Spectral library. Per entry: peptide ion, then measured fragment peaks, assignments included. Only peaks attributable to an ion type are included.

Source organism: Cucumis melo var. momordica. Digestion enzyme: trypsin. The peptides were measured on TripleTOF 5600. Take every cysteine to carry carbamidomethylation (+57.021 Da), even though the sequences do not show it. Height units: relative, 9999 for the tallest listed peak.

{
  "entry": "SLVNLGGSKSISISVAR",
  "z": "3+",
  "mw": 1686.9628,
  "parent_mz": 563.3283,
  "ions": [[1487.855,9999,"y15"],[173.129,9511,"a2"],[1388.787,8920,"y14"],[201.124,6298,"b2"],[632.371,5537,"y6"],[1274.746,4096,"y13"],[832.490,3408,"y8"],[432.258,3051,"y4"],[1161.657,1852,"y12"],[214.119,1202,"internal-VN"],[545.341,1191,"y5"],[1104.639,1152,"y11"],[300.193,1064,"b3"],[414.236,1020,"b4"],[943.525,866,"b10"],[925.517,726,"b10-18"],[527.316,637,"b5"],[200.140,622,"internal-NL-28"],[1371.759,593,"y14-17"],[960.585,533,"y9"],[327.203,517,"internal-LVN"],[1470.836,495,"y15-17"],[1056.617,441,"b11"],[510.293,433,"b5-17"],[175.117,430,"y1"],[1047.605,407,"y10"],[228.135,316,"internal-NL"],[856.485,296,"b9"],[1125.621,295,"b12-18"],[246.159,275,"y2"],[345.225,262,"y3"],[1143.646,262,"y12-18"],[1143.631,260,"b12"],[814.475,240,"y8-18"],[229.131,204,"y2-17"],[499.321,204,"a5"],[216.135,198,"internal-SK"],[186.125,178,"internal-VN-28"],[735.430,177,"y15-18(2+)"],[282.184,177,"b3-18"]]
}
How sure: confident, 99%

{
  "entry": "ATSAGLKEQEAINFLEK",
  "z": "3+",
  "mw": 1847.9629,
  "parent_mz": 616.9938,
  "ions": [[1676.881,9999,"y15"],[1518.819,3759,"y13"],[145.097,3073,"a2"],[650.349,2783,"y5"],[1220.606,2627,"y10"],[1589.856,2561,"y14"],[173.092,2549,"b2"],[763.435,1985,"y6"],[834.469,1726,"y7"],[129.101,1599,"y1-18"],[242.115,1550,"b3-18"],[963.512,1380,"y8"],[1091.575,1022,"y9"],[155.082,885,"b2-18"],[1659.864,832,"y15-17"],[102.056,760,"immonium E"],[1348.711,719,"y11"],[389.240,623,"y3"],[276.156,619,"y2"],[216.099,608,"internal-SAG"],[843.422,582,"b16-17(2+)"],[536.311,537,"y4"],[1461.793,512,"y12"],[1074.541,451,"y9-17"],[120.080,444,"immonium F"],[147.113,431,"y1"],[313.152,365,"b4-18"],[329.179,343,"internal-SAGL"],[258.145,321,"y2-18"],[1015.505,300,"b10"],[1203.598,300,"y10-17"],[1500.792,274,"y13-18"],[758.402,252,"b8"],[1086.533,242,"b11"],[889.482,236,"y16(2+)"],[886.447,235,"b9"],[1202.609,218,"y10-18"],[375.203,201,"internal-INF"],[428.247,197,"internal-GLKE"],[633.331,185,"y5-17"]]
}
How sure: confident, 99%

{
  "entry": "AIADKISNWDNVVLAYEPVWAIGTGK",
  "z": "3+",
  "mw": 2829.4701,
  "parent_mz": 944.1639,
  "ions": [[928.526,9999,"y9"],[1220.631,9701,"y11"],[1291.664,8915,"y12"],[1404.744,7289,"y13"],[1057.561,3510,"y10"],[1114.562,2590,"b10"],[1327.668,2228,"b12"],[157.133,2173,"a2"],[185.128,2075,"b2"],[1228.589,1899,"b11"],[475.284,1875,"y5"],[999.520,1637,"b9"],[732.405,1618,"y7"],[1426.734,1611,"b13"],[612.376,1306,"b6"],[362.204,1164,"y4"],[546.328,1084,"y6"],[454.244,1063,"internal-PVWA"],[293.116,987,"internal-YE"],[813.447,872,"b8"],[136.077,809,"immonium Y"],[159.091,768,"immonium W"],[1299.670,747,"a12"],[1039.567,731,"y10-18"],[831.464,625,"y8"],[699.411,624,"b7"],[186.123,611,"y2-18"],[1539.814,516,"b14"],[256.168,498,"b3"]]
}
How sure: confident, 99%

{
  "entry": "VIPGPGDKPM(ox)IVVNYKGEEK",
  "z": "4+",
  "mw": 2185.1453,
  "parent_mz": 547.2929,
  "ions": [[185.165,9999,"a2"],[1876.952,7358,"y17"],[966.493,6523,"y8"],[867.416,4890,"y7"],[129.102,4782,"y1-18"],[155.081,4238,"internal-PG"],[1974.004,3623,"y18"],[462.219,3235,"y4"],[213.160,2951,"b2"],[136.076,2351,"immonium Y"],[127.087,2186,"internal-PG-28"],[1812.962,1914,"y17-64"],[590.313,1799,"y5"],[607.321,1626,"y16(3+)"],[276.156,1467,"y2"],[910.464,1457,"y16(2+)"],[753.382,1389,"y6"],[1065.559,1317,"y9"],[258.146,1105,"y2-18"],[327.133,1097,"internal-GPGD"],[1422.734,1025,"y12"],[1755.922,1017,"y16-64"],[1358.738,1003,"y12-64"],[1722.884,1000,"y15"],[1178.641,969,"y10"],[398.202,859,"internal-PGDK"],[457.247,806,"internal-PM(ox)IV"],[980.530,721,"a10"],[147.113,716,"y1"],[949.456,659,"y8-17"],[849.403,643,"y7-18"],[405.206,511,"y3"],[1008.513,468,"b10"]]
}
How sure: confident, 99%